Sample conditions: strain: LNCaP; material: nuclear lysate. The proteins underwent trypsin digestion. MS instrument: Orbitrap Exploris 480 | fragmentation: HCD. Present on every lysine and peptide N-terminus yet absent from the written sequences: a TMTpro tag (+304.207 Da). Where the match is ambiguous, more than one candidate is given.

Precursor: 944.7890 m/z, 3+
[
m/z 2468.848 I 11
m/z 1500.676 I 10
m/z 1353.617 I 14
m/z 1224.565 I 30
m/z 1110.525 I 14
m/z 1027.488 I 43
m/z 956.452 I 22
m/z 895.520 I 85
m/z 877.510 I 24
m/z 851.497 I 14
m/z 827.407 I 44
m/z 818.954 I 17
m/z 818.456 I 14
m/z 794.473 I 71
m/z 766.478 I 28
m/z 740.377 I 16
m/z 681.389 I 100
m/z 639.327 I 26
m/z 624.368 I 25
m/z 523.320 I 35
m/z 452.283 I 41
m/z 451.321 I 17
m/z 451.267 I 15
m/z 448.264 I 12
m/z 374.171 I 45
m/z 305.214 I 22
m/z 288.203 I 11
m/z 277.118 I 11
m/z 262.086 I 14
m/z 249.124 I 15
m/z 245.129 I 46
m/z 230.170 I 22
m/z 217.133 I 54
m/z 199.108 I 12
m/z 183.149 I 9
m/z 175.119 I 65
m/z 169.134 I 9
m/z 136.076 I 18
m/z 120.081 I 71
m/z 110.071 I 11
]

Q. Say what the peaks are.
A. 175.119 -> y1, 288.203 -> y2, 451.267 -> y3, 639.327 -> y5, 740.377 -> y6, 827.407 -> y7, 956.452 -> y8, 1027.488 -> y9, 452.283 -> b1, 523.320 -> b2, 624.368 -> b3, 681.389 -> b4, 794.473 -> b5, 895.520 -> b6, 1110.525 -> y10-64, 1224.565 -> y11-64, 1353.617 -> y12-64, 1500.676 -> y13-64, 877.510 -> b6-18, 766.478 -> a5, 199.108 -> internal TP, 217.133 -> internal PF-28, 245.129 -> internal PF, 249.124 -> internal FE-28, 262.086 -> internal NM[Oxidation], 277.118 -> internal FE, 374.171 -> internal PFE, 120.081 -> imm. F, 136.076 -> imm. Y, 305.214 -> tag ion

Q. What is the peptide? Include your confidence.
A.
  FATGITPFEFENM[Oxidation]AESTGMYLR | near certain

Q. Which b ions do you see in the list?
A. b1, b2, b3, b4, b5 and b6.

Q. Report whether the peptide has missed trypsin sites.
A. It has none.

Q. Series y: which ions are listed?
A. y1, y2, y3, y5, y6, y7, y8 and y9.

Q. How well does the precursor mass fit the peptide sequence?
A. Calculated m/z: 944.7896; error: -0.7 ppm.